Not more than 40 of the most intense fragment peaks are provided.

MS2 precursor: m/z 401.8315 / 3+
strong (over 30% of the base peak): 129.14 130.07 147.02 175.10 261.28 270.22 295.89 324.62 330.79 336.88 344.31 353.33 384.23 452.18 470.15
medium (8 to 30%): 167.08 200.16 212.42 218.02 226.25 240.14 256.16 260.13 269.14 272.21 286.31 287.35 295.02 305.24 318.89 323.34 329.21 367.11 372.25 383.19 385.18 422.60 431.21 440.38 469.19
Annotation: y1 at 147.02 | y3 at 372.25 | y4++ at 270.22 | y5++ at 318.89 | b2 at 286.31 | y1-H2O at 129.14 | b3-H2O at 383.19 | b8+++ or y6-H3PO4++ at 353.33
Proposed sequence: ERDS[Phospho]PS[Phospho]PKK
How sure: almost certain
Elemental formula: C43H76N14O22P2
Share of listed intensity explained: 22%
Cleavages seen: 5 of 8
Protein: Pre-mRNA-splicing factor CWC25 homolog (Cwc25, Q9DBF7)
Residues: 304-312
Organism: Mus musculus
Precursor neutral mass: 1202.473 Da
Order taken from the database: E1-R2, D3-S4, P7-K8

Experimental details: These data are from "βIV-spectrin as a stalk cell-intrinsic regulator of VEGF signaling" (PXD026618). The sample derives from Mus musculus. Conditions of this sample: material: endothelial cells; extract: phosphopeptide enrichment, TiO2. Acquisition was done on Orbitrap Fusion Lumos. Fragment tolerance: 0.5 m/z.